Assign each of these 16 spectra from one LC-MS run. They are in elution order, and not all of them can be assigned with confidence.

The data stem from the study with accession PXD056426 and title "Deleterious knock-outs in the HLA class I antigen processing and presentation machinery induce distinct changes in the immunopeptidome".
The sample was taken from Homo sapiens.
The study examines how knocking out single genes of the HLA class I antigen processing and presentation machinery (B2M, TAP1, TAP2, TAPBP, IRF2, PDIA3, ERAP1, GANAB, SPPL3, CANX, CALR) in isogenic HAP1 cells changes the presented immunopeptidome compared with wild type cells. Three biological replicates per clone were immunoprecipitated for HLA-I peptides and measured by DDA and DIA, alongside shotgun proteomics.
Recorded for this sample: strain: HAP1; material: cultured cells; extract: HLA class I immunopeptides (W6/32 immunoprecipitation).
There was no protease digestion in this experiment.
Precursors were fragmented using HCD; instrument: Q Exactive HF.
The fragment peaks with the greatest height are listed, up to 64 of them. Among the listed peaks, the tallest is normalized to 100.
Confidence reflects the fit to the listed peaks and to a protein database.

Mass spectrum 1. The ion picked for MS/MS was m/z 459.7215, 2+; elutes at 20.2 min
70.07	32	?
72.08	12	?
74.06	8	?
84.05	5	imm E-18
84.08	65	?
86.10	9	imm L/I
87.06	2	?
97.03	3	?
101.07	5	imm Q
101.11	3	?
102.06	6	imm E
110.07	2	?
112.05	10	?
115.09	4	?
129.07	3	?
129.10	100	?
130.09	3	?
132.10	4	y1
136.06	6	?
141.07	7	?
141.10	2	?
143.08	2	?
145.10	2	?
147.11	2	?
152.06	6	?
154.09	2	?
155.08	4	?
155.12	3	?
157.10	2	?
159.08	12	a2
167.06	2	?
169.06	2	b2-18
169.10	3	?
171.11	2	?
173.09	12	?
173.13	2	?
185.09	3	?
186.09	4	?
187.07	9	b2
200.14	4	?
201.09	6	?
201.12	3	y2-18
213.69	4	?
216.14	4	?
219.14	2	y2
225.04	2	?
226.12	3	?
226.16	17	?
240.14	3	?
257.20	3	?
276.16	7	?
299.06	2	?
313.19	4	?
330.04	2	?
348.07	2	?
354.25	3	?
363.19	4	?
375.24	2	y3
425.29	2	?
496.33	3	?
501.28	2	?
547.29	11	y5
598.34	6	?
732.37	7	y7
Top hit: GEGQGDRSL - 0.90
Matched intensity: 16% | Protein match: AMP deaminase 2 (AMPD2, Q01433) | Precursor neutral mass: 917.428 Da | Order taken from the database: G1-E2, G3-Q4, G5-D6

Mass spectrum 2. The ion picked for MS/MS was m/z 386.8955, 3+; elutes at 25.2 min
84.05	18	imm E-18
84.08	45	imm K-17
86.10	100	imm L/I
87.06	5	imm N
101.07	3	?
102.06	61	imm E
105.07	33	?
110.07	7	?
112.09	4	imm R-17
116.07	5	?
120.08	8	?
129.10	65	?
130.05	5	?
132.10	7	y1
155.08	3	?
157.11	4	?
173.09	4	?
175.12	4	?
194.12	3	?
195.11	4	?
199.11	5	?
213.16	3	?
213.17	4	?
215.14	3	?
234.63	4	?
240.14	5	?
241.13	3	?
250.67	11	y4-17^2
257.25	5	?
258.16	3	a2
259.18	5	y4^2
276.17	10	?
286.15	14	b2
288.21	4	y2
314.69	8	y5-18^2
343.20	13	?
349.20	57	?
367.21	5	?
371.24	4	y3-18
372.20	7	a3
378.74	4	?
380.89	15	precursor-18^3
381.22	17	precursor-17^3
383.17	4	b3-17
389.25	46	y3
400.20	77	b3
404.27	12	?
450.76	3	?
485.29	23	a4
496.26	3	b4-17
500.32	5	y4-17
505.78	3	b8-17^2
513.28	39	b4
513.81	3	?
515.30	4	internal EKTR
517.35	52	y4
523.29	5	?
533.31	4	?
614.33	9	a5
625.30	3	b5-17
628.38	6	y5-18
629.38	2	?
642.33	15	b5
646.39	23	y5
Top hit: RENLEKTRL - 0.99
Matched intensity: 68% | Protein match: Caveolae-associated protein 1 (CAVIN1, Q6NZI2) | Precursor neutral mass: 1157.665 Da | Order taken from the database: R1-E2

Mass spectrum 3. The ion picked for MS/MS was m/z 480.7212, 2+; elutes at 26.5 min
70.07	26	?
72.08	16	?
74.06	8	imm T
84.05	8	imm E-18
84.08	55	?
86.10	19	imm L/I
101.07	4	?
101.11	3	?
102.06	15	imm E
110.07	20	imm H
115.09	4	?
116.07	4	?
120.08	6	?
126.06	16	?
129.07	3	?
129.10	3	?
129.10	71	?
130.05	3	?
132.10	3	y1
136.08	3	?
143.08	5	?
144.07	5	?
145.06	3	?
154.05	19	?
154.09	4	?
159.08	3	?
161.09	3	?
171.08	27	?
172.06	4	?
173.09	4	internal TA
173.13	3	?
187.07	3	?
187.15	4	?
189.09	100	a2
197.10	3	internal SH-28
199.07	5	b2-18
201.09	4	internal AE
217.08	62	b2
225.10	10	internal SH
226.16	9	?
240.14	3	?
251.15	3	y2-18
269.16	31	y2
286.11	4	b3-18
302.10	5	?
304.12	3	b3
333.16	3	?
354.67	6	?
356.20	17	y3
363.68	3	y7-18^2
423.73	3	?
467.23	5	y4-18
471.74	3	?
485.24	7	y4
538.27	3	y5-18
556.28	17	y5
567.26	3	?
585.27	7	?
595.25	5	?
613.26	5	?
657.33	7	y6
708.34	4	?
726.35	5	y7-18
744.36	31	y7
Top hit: SESTAESHL - 0.99
Matched intensity: 53% | Protein match: Protein chibby homolog 1 (CBY1, Q9Y3M2) | Precursor neutral mass: 959.428 Da | Order taken from the database: S1-E2

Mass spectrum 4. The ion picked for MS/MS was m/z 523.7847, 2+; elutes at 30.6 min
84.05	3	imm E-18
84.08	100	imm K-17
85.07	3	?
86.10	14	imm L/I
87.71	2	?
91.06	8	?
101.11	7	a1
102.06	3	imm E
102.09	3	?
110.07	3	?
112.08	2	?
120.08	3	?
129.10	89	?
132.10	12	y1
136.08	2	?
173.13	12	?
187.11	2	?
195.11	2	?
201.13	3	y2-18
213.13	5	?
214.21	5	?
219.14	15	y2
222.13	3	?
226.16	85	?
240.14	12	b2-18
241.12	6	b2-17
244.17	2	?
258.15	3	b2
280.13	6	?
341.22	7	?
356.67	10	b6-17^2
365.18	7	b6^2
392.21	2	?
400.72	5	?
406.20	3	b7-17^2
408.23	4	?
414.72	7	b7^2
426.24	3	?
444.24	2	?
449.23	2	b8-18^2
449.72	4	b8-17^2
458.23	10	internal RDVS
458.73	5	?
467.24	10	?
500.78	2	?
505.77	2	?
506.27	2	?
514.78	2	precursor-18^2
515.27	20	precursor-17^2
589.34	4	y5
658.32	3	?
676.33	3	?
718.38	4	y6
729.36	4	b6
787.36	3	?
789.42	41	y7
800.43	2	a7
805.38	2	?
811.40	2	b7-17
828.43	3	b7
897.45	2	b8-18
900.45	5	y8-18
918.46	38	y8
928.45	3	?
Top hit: KEAERDVSL - 0.99
Matched intensity: 54% | Protein match: Gem-associated protein 4 (GEMIN4, P57678) | Precursor neutral mass: 1045.555 Da | Order taken from the database: R5-D6

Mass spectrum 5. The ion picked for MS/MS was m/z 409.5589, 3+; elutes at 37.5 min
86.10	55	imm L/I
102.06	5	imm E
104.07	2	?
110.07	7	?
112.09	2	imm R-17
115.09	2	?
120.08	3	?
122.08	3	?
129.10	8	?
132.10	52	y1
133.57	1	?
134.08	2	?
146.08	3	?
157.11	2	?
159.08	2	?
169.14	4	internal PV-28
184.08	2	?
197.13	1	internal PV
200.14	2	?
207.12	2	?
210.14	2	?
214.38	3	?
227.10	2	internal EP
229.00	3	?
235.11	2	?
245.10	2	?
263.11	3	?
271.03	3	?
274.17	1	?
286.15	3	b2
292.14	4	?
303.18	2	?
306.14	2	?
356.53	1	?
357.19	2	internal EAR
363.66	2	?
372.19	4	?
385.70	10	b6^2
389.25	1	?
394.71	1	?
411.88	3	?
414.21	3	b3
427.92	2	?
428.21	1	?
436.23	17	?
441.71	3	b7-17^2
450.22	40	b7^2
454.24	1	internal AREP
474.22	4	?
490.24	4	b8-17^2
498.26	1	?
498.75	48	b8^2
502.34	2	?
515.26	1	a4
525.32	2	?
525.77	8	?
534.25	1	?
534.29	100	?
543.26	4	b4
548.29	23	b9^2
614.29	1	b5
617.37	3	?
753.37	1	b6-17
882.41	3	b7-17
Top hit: REQEAREPVL - 0.99
Matched intensity: 55% | Protein match: Enhancer of mRNA-decapping protein 4 (EDC4, Q6P2E9) | Precursor neutral mass: 1225.655 Da | Order taken from the database: R1-E2

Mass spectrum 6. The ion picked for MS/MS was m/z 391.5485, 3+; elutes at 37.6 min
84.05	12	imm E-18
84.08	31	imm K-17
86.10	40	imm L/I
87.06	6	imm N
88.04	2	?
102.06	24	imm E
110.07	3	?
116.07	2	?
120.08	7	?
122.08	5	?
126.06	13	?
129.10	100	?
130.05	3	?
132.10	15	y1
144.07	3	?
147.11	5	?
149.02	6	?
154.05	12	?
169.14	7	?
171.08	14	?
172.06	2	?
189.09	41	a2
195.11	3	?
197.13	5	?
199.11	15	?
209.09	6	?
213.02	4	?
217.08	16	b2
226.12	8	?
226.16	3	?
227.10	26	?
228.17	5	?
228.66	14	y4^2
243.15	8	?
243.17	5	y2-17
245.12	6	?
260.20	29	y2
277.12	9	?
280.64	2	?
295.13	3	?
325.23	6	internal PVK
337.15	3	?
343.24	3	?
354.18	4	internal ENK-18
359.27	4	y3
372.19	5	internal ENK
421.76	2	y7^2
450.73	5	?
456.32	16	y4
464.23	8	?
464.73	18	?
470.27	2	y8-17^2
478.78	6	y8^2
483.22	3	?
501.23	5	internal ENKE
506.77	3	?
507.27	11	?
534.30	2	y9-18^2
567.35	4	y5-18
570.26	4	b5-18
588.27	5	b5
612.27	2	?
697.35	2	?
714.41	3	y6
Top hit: SENKEEPVKL - 0.99
Matched intensity: 46% | Protein match: WD repeat-containing protein 43 (WDR43, Q15061) | Precursor neutral mass: 1171.624 Da | Order taken from the database: S1-E2

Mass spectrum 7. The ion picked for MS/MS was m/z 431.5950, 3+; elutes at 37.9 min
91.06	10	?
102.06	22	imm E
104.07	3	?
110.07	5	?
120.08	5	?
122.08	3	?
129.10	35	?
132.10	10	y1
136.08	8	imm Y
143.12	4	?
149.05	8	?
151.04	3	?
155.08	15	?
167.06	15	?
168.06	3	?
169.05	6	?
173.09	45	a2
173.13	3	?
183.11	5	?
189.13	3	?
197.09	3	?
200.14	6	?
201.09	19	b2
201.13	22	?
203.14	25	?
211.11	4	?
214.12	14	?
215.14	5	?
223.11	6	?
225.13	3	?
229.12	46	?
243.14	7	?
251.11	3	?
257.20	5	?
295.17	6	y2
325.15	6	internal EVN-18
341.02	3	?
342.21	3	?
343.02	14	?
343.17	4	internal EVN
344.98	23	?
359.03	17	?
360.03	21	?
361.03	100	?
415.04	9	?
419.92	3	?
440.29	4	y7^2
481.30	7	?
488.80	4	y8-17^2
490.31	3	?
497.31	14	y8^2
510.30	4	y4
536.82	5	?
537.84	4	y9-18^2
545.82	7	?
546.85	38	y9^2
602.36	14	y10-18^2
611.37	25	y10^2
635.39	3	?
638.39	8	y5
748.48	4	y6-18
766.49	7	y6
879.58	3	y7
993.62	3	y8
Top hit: AEVNLKKKSYL - 0.99
Matched intensity: 34% | Protein match: Exosome complex component RRP43 (EXOSC8, Q96B26) | Precursor neutral mass: 1291.763 Da | Order taken from the database: K8-S9

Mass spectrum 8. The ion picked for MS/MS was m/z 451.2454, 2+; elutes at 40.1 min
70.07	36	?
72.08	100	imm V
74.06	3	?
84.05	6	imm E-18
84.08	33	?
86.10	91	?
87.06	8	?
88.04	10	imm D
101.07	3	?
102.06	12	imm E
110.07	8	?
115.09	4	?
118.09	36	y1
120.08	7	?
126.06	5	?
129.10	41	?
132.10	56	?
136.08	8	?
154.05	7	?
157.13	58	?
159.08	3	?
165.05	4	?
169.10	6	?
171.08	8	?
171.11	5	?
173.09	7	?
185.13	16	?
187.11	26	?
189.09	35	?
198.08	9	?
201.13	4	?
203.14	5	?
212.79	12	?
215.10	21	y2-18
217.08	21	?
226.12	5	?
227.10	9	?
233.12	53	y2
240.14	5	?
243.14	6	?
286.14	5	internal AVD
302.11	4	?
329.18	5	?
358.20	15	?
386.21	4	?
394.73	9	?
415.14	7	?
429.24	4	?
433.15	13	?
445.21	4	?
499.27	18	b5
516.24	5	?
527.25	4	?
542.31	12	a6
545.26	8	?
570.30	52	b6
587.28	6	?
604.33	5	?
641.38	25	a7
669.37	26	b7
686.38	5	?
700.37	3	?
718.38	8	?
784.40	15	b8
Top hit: REAAAAVDV - 0.99
Matched intensity: 37% | Precursor neutral mass: 900.476 Da | Order taken from the database: R1-A5

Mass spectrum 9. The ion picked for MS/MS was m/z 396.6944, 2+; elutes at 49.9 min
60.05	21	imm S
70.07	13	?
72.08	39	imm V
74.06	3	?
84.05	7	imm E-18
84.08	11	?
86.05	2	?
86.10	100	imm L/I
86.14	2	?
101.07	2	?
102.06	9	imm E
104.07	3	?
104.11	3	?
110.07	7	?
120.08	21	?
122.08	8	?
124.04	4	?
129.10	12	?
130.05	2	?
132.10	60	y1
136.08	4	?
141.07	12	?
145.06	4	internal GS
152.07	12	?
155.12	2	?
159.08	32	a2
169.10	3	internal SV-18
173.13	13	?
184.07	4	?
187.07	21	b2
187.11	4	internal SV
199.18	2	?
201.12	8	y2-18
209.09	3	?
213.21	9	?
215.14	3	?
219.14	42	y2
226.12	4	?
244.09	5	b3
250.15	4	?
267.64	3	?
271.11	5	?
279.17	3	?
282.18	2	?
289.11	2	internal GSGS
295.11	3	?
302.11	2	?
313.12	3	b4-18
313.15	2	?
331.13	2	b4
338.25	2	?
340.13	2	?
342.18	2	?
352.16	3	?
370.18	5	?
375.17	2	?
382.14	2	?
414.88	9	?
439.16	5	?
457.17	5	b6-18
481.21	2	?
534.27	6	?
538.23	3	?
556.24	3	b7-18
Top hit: GEGSGSVSL - 0.99
Matched intensity: 62% | Protein match: Tumor necrosis factor ligand superfamily member 9 (TNFSF9, P41273) | Precursor neutral mass: 791.374 Da | Order taken from the database: G1-E2, G5-V7

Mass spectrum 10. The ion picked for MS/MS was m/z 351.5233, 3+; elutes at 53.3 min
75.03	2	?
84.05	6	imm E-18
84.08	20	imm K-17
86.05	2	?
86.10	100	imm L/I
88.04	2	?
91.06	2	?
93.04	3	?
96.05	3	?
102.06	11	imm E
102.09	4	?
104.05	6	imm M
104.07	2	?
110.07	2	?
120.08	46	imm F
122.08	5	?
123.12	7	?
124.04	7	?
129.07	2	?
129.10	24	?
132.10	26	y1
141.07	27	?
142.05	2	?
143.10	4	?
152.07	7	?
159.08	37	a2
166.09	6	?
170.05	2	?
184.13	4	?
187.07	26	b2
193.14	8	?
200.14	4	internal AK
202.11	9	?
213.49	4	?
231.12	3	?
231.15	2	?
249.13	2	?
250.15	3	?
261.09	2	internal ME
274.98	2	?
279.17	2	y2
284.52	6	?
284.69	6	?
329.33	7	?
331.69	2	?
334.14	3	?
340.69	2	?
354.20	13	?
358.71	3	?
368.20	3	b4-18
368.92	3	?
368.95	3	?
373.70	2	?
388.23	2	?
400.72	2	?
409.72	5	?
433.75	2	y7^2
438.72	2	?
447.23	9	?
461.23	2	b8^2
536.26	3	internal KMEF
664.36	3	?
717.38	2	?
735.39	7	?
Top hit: GEAKKMEFL - 0.90
Matched intensity: 56% | Protein match: Integrator complex subunit 11 (INTS11, Q5TA45) | Precursor neutral mass: 1051.548 Da | Order taken from the database: G1-E2, A3-E7

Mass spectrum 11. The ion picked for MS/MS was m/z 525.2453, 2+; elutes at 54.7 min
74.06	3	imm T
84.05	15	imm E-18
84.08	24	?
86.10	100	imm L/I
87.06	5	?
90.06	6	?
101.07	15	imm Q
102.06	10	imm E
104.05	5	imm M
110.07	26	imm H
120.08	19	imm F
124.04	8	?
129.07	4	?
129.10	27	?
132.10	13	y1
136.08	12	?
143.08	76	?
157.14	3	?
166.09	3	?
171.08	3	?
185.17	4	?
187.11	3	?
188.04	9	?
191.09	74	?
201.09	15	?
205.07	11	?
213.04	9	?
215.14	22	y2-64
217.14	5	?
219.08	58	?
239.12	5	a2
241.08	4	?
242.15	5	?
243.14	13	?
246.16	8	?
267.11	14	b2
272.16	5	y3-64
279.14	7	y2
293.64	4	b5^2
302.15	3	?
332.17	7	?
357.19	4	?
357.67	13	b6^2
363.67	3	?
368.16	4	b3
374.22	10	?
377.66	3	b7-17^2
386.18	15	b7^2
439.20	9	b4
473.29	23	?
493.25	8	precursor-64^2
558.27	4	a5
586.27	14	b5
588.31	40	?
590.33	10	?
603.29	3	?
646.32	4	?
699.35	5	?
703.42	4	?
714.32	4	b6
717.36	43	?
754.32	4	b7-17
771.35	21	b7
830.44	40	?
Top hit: HETAFQGM[Oxidation]L - 0.99
Matched intensity: 38% | Protein match: Induced myeloid leukemia cell differentiation protein Mcl-1 (MCL1, Q07820) | Precursor neutral mass: 1048.476 Da | Order taken from the database: H1-E2

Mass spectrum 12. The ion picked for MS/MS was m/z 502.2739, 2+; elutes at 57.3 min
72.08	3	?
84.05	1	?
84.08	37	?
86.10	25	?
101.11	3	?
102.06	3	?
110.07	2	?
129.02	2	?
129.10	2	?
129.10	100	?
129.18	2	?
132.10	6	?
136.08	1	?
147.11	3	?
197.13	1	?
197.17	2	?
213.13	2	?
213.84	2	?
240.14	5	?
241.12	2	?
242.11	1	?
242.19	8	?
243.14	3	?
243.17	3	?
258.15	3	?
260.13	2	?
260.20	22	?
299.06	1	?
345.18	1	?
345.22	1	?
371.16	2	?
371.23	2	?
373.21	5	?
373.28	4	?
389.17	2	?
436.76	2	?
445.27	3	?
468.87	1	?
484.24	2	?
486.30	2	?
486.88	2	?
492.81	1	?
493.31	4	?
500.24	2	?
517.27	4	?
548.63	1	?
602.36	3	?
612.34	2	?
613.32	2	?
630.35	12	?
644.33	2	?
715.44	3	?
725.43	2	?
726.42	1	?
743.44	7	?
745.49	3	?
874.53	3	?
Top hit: no confident match
Precursor neutral mass: 1002.533 Da
Seems to contain ions of: KESTAIIKL (2+, m/z 501.82): 132.10: y1 | 258.15: b2 | 260.20: y2 | 345.18: b3 | 373.28: y3 | 517.27: b5 | 630.35: b6 | 743.44: b7 | 745.49: y7 | 874.53: y8

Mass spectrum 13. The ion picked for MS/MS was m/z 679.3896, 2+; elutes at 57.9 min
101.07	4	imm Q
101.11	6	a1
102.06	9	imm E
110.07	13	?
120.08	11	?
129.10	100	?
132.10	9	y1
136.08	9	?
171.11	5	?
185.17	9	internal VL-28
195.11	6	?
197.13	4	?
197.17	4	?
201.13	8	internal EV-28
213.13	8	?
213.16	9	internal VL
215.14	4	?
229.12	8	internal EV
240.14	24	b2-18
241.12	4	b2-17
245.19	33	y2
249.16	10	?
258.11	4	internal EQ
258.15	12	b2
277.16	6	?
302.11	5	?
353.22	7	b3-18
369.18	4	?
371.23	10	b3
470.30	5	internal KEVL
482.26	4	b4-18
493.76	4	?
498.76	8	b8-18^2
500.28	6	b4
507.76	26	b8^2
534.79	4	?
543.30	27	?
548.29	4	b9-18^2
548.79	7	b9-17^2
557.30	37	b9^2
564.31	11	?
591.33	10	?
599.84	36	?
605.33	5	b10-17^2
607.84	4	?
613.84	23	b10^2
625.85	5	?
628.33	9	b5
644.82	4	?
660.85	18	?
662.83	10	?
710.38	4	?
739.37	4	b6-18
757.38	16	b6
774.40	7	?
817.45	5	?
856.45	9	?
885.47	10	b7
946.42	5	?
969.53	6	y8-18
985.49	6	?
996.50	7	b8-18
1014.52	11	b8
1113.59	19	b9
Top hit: KELEQEKEVLL - 0.99
Matched intensity: 50% | Protein match: Suppressor APC domain-containing protein 2 (SAPCD2, Q86UD0) | Precursor neutral mass: 1356.765 Da | Order taken from the database: K1-E2

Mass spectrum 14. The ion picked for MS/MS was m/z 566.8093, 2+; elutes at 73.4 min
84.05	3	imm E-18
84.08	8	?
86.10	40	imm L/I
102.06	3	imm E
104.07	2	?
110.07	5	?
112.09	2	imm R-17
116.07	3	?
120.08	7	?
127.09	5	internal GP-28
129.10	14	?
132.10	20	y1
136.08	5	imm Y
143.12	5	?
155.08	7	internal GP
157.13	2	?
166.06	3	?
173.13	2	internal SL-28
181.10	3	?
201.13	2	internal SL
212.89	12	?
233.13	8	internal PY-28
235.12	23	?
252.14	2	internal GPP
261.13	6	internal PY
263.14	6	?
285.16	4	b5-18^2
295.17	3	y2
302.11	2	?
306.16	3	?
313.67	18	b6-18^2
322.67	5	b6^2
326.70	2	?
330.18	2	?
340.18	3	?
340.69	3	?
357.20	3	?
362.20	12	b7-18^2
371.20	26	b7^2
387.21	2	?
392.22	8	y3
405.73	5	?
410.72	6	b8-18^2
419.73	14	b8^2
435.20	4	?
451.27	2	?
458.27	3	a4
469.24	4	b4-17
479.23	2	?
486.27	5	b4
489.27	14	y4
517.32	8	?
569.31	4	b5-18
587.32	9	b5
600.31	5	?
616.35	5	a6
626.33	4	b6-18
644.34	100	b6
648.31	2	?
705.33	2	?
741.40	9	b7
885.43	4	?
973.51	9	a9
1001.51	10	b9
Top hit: RESLTGPPYL - 0.99
Matched intensity: 72% | Protein match: N-alpha-acetyltransferase 38, NatC auxiliary subunit (NAA38, Q9BRA0) | Precursor neutral mass: 1131.604 Da | Order taken from the database: R1-L4

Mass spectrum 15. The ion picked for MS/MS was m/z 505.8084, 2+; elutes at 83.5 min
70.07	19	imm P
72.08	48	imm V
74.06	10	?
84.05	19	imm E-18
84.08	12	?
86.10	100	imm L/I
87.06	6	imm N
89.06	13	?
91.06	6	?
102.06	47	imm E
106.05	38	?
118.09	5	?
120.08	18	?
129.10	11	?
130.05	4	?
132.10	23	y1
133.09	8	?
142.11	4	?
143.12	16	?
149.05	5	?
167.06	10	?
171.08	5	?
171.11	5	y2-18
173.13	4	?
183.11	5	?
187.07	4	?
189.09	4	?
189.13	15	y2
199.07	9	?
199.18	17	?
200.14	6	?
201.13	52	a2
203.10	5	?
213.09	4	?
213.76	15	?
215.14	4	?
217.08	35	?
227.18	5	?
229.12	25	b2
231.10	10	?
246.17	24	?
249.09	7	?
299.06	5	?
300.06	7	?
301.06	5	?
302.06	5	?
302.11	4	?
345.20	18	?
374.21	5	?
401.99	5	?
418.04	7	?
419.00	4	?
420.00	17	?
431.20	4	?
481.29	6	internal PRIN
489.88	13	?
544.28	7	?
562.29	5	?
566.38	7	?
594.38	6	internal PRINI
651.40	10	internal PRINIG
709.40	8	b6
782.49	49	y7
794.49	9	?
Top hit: VEPRINIGL - 0.98
Matched intensity: 49% | Protein match: Transcriptional-regulating factor 1 (TRERF1, Q96PN7) | Precursor neutral mass: 1009.602 Da | Order taken from the database: V1-E2, P3-N6

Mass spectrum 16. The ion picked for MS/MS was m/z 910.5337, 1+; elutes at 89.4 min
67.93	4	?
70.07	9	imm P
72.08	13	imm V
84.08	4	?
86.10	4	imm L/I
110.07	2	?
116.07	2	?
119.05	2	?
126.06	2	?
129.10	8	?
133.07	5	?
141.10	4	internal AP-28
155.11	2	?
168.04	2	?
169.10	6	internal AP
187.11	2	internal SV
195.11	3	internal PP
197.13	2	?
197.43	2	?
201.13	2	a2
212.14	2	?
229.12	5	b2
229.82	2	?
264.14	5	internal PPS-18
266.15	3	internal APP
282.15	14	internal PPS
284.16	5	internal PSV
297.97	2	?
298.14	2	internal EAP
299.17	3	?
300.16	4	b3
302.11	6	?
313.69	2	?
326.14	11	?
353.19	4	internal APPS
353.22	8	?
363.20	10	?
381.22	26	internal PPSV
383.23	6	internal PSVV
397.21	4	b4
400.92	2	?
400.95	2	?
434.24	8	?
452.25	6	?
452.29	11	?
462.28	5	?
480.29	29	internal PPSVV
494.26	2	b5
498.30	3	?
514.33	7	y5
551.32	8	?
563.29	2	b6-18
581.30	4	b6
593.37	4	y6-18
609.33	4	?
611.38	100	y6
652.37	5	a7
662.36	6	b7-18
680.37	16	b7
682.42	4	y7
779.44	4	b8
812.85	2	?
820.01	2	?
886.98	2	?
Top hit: VEAPPSVVL - 0.99
Matched intensity: 69% | Protein match: StAR-related lipid transfer protein 13 (STARD13, Q9Y3M8) | Precursor neutral mass: 909.526 Da | Order taken from the database: V1-E2